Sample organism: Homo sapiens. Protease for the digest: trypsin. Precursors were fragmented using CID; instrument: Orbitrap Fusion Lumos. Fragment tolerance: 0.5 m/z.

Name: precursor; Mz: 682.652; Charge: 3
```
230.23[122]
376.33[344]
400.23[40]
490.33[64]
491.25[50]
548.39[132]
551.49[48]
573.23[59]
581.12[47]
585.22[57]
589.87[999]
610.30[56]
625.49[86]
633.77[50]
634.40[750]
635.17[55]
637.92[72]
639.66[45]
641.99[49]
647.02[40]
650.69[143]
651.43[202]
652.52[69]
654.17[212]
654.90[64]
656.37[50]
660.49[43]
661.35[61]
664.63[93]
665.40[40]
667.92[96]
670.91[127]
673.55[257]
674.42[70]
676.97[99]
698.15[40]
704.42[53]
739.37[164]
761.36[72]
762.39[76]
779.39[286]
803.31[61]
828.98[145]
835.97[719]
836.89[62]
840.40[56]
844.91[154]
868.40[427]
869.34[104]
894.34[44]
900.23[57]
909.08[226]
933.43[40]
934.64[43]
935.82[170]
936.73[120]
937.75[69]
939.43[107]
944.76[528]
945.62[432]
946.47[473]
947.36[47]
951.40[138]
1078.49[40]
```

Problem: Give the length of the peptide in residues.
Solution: Number of residues: 13.

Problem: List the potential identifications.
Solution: (tmt)-C(cam)GYEEARGDQC(cam)DK(tmt)
Match confidence: 0.99

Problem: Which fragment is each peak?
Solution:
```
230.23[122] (unassigned)
376.33[344] (y1)
400.23[40] (unassigned)
490.33[64] (unassigned)
491.25[50] (unassigned)
548.39[132] (b7²⁺)
551.49[48] (unassigned)
573.23[59] (unassigned)
581.12[47] (unassigned)
585.22[57] (unassigned)
589.87[999] (y8²⁺)
610.30[56] (b3)
625.49[86] (b9-H2O²⁺)
633.77[50] (unassigned)
634.40[750] (b9²⁺)
635.17[55] (unassigned)
637.92[72] (unassigned)
639.66[45] (unassigned)
641.99[49] (unassigned)
647.02[40] (unassigned)
650.69[143] (unassigned)
651.43[202] (y3)
652.52[69] (y3 M+1)
654.17[212] (y9²⁺)
654.90[64] (unassigned)
656.37[50] (unassigned)
660.49[43] (unassigned)
661.35[61] (unassigned)
664.63[93] (unassigned)
665.40[40] (unassigned)
667.92[96] (unassigned)
670.91[127] (unassigned)
673.55[257] (unassigned)
674.42[70] (unassigned)
676.97[99] (p-H2O³⁺)
698.15[40] (unassigned)
704.42[53] (unassigned)
739.37[164] (b4)
761.36[72] (y4-H2O)
762.39[76] (y4-NH3)
779.39[286] (y4)
803.31[61] (unassigned)
828.98[145] (y12²⁺)
835.97[719] (b12²⁺)
836.89[62] (unassigned)
840.40[56] (a5)
844.91[154] (unassigned)
868.40[427] (b5)
869.34[104] (b5 M+1)
894.34[44] (unassigned)
900.23[57] (unassigned)
909.08[226] (unassigned)
933.43[40] (y6-H2O)
934.64[43] (unassigned)
935.82[170] (unassigned)
936.73[120] (unassigned)
937.75[69] (unassigned)
939.43[107] (b6)
944.76[528] (unassigned)
945.62[432] (unassigned)
946.47[473] (unassigned)
947.36[47] (unassigned)
951.40[138] (y6)
1078.49[40] (b7-NH3)
```

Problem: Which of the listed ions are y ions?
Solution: y1, y3, y4, y6, y8, y9 and y12.

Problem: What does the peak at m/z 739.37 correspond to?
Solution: For m/z 739.37, the assignment is b4: the first 4 residues (CGYE), charge 1+.